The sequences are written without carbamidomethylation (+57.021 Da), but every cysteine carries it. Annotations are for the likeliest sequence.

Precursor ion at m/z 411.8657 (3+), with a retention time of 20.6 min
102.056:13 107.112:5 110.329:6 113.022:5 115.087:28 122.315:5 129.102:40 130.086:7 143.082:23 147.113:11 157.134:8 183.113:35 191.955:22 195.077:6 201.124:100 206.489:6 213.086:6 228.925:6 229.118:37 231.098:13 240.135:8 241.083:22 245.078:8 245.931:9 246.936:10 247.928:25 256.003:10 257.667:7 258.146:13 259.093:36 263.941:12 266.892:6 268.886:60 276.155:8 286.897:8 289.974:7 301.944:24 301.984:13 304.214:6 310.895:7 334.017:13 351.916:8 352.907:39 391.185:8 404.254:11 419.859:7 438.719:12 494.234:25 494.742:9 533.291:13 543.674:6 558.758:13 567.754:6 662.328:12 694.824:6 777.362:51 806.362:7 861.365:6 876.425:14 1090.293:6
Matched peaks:
102.056	imm E
129.102	y1-H2O
130.086	y1-NH3
147.113	y1
201.124	a2
229.118	b2
258.146	y2-H2O
276.155	y2
404.254	y3
438.719	y7++
494.234	y8-H2O++
533.291	y4
558.758	y9-H2O++
567.754	y9++
662.328	y5
777.362	y6
876.425	y7
Likeliest peptide: VEEVDEEKEK [99%]
Theoretical neutral mass: 1232.5772 Da
Precursor mass error: -1.6 ppm
Share of listed intensity explained: 41%
Residues whose order the peaks leave open: none

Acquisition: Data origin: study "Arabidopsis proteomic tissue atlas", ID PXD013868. The sample originates from Arabidopsis thaliana. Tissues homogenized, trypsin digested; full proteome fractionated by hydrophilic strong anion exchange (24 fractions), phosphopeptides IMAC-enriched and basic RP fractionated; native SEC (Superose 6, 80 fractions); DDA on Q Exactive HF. Recorded for this sample: strain: Columbia-0; genotype: wild type. The proteins had been digested by trypsin. Fragment spectra were generated by HCD and measured on Q Exactive HF.